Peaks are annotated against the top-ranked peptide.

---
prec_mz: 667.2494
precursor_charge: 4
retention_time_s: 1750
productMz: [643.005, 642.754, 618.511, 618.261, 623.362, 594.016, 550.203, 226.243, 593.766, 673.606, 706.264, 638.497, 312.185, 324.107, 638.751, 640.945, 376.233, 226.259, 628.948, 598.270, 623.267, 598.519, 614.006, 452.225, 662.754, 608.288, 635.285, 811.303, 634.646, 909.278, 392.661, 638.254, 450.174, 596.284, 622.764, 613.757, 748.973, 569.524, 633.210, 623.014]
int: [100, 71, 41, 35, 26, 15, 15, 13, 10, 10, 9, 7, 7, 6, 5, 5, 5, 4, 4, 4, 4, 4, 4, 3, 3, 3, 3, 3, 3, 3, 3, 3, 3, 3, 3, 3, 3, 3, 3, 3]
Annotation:
  312.19 y5^2
  324.11 b2
  376.23 y6^2
  392.66 b6^2
  450.17 b7^2
  452.23 b4-98
  550.20 b4
  623.36 y5
  642.75 parent-98^4
  643.01 parent-98^4 M+1
  706.26 y17^3
  909.28 b15-98^2
Best hit: RS[+79.9663]PEPHDS[+79.9663]S[+79.9663]EADS[+79.9663]AEKPTHIR
Estimated probability: 0.90
Not ruled out: none
Molecular formula: C96H156N32O49P4; Theoretical neutral mass: 2664.9649 Da; Precursor mass error: +1.3 ppm; Measured neutral mass: 2664.968 Da; Residues the ladder does not order: R1-S2, P3-E4, P5-H6, S8-E15, P17-R21

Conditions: Derived from Arabidopsis thaliana. The study tracks how the Arabidopsis phosphoproteome responds to abscisic acid over time in shoots and roots. Two-week-old wild-type Col-0 seedlings were treated with 50 µM ABA for 0, 15, 30 and 90 min, with three independent biological replicates per condition. Conditions of this sample: strain: Col-0; genotype: wild type; material: shoot; treatment: abscisic acid (ABA); dose: 50 µM; time: 90 min; extract: phosphopeptide enrichment (HAMMOC). Proteolysis: trypsin. Fragmentation: HCD; instrument: Q Exactive.